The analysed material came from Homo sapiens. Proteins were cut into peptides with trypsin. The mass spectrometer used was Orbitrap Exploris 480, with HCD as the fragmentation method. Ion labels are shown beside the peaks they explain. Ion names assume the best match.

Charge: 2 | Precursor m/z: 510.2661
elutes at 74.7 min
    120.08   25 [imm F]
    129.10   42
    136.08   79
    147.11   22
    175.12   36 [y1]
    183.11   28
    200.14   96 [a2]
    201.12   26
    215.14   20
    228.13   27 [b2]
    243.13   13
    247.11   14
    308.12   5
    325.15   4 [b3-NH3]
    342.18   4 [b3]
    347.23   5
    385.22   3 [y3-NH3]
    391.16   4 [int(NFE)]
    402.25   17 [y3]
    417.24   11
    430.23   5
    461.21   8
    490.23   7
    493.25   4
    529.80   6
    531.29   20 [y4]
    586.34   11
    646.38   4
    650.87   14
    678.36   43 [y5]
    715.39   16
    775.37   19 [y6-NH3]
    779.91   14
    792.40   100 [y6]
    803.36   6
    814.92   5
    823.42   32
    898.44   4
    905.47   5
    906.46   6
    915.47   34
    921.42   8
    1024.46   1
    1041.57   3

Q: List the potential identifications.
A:
#1 NLNFENLR: 99%